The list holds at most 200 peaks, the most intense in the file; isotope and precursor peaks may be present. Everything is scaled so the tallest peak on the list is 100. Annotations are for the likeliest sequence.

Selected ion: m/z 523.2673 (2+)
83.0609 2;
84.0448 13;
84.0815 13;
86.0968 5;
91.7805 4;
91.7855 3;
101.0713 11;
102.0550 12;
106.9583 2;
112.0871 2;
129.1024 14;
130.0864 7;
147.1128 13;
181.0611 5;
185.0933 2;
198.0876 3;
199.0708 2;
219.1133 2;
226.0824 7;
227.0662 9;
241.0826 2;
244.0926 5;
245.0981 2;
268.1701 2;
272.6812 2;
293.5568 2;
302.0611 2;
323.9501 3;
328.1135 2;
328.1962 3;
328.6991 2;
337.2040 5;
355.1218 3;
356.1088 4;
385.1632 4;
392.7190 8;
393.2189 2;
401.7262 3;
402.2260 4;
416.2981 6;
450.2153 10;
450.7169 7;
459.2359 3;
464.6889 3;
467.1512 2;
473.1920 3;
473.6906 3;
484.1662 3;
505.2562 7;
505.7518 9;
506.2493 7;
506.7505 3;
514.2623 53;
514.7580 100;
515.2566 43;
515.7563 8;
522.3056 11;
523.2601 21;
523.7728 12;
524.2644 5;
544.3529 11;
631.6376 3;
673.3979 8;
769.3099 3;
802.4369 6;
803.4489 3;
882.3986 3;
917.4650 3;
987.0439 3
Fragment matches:
| m/z | ion |
|---|---|
| 84.0448 | immonium E-H2O |
| 84.0815 | immonium K-NH3 |
| 86.0968 | immonium L/I |
| 101.0713 | a1+ |
| 102.0550 | immonium E |
| 112.0871 | immonium R-NH3 |
| 129.1024 | y1-H2O+ |
| 130.0864 | y1-NH3+ |
| 147.1128 | y1+ |
| 226.0824 | b2-H2O+ |
| 227.0662 | b2-NH3+ |
| 244.0926 | b2+ |
| 245.0981 | b2+ M+1 |
| 272.6812 | y4++ |
| 328.1962 | y5-H2O++ |
| 328.6991 | y5-H2O++ M+1 |
| 337.2040 | y5++ |
| 355.1218 | b3-H2O+ |
| 356.1088 | b3-NH3+ |
| 385.1632 | b6-NH3++ |
| 392.7190 | y6-H2O++ |
| 393.2189 | y6-H2O++ M+1 |
| 401.7262 | y6++ |
| 416.2981 | y3+ |
| 450.2153 | b7++ |
| 450.7169 | b7++ M+1 |
| 459.2359 | y7++ |
| 484.1662 | b4-H2O+ |
| 514.2623 | parent-H2O++ |
| 514.7580 | parent-NH3++ |
| 515.2566 | parent-NH3++ M+1 |
| 515.7563 | parent-NH3++ M+2 |
| 544.3529 | y4+ |
| 673.3979 | y5+ |
| 769.3099 | b6-NH3+ |
| 802.4369 | y6+ |
| 882.3986 | b7-NH3+ |
| 917.4650 | y7+ |
Interpretation: QDEEQRLK
Confidence: 99%
Chemical formula: C42H72N14O17; Error: +0.1 ppm; Share of listed intensity explained: 75%; Protein match: Calreticulin (Calr, P14211); Organism: Mus musculus; Observed mass: 1044.520 Da; Order not fixed by the main ion series: R6-L7

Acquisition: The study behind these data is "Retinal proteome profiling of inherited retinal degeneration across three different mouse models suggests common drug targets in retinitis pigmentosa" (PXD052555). Taxon: Mus musculus. Recorded for this sample: material: retina; genotype: Pde6b rd10 homozygous; health: retinitis pigmentosa model; time: postnatal day 38; setting: dark rearing to postnatal day 28, then cyclic light rearing for 9 days; sex: female. Enzymatic digestion was performed using trypsin. The instrument in this experiment was Q Exactive; ions were fragmented by HCD.